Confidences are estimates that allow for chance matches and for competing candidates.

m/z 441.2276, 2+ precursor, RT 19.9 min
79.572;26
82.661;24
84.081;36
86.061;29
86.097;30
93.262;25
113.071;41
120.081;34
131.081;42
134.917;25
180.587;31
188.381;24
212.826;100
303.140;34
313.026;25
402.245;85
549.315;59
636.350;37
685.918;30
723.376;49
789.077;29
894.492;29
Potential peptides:
- GTSSFGK[Acetyl]R [99%]
Chemical formula: C37H60N12O13
Precursor error: +0.4 ppm
Bond coverage: 4 of 7
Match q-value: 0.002
From protein: Large ribosomal subunit protein eL37 (Rpl37, Q9D823)
Observed mass: 880.441 Da
Residues whose order the peaks leave open: G1-T2, G6-R8
Assigned peaks:
79.572;26 unknown
82.661;24 unknown
84.081;36 unknown
86.061;29 unknown
86.097;30 unknown
93.262;25 unknown
113.071;41 unknown
120.081;34 immonium F
131.081;42 a2
134.917;25 unknown
180.587;31 unknown
188.381;24 unknown
212.826;100 unknown
303.140;34 unknown
313.026;25 unknown
402.245;85 y3
549.315;59 y4
636.350;37 y5
685.918;30 unknown
723.376;49 y6
789.077;29 unknown
894.492;29 unknown

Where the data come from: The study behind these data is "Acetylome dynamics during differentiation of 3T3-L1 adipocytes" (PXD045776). organism=Mus musculus. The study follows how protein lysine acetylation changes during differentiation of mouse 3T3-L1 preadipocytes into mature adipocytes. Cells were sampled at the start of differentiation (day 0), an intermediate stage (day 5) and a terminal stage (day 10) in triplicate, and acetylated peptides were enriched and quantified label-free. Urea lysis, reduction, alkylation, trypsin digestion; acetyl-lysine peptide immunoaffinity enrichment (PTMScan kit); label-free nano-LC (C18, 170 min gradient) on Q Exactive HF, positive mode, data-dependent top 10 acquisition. Sample details: strain: 3T3-L1; material: differentiating adipocyte cells; extract: acetyl-lysine peptide immunoaffinity enrichment. Cleavage enzyme: trypsin. For these measurements the instrument was Q Exactive HF.